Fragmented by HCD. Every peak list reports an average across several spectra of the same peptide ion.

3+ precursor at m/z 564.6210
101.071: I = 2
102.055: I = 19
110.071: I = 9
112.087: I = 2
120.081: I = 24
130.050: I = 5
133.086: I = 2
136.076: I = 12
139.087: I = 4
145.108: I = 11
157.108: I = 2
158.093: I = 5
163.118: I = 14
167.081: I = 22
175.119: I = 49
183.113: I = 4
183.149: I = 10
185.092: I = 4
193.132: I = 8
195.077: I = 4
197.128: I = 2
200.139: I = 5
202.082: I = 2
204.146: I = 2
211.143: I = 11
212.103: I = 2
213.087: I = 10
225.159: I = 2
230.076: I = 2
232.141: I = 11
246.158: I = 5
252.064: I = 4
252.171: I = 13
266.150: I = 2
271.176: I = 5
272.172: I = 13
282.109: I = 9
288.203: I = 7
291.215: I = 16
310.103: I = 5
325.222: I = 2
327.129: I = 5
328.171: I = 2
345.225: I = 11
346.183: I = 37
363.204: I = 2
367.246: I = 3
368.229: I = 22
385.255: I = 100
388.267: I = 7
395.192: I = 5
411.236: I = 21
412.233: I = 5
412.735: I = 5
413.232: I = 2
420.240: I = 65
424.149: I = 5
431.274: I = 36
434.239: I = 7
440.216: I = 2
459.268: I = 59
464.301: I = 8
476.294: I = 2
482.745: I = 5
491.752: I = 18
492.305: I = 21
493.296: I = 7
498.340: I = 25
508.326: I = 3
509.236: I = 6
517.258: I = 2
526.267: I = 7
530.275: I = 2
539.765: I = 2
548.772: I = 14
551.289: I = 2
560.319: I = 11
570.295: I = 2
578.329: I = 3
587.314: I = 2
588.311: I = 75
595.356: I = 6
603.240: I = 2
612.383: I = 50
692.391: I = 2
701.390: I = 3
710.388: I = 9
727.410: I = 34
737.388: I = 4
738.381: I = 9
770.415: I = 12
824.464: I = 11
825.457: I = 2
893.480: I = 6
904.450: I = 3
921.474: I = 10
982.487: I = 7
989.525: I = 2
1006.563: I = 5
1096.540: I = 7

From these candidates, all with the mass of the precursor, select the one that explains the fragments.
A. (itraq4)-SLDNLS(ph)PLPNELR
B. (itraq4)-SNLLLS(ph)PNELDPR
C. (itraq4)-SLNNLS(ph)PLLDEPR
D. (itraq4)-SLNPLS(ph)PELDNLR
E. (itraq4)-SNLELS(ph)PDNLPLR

Option E.

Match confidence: firm
Explained peaks: 102.055 Imm-E; 112.087 Imm-R-NH3; 145.108 cleaved tag; 157.108 y1-H2O; 158.093 y1-NH3; 175.119 y1; 183.149 int LP-CO; 185.092 int PD-CO; 193.132 y3^2+; 202.082 int DN-CO; 204.146 a1; 211.143 int LP; 213.087 int PD; 230.076 int DN; 232.141 b1; 271.176 y2-NH3; 288.203 y2; 327.129 int PDN; 328.171 b2-H2O; 346.183 b2; 367.246 y3-H2O; 368.229 y3-NH3; 385.255 y3; 412.735 y7^2+; 413.232 y7^2+ isotope; 431.274 a3; 440.216 int PDNL; 459.268 b3; 498.340 y4; 560.319 a4; 570.295 b4-H2O; 588.311 b4; 595.356 y5-NH3; 612.383 y5; 701.390 b5; 710.388 y6-NH3; 727.410 y6; 770.415 b6-H3PO4; 824.464 y7; 825.457 y7 isotope; 893.480 y8-H3PO4; 982.487 b8-H3PO4; 1006.563 y9-H3PO4; 1096.540 b9-H3PO4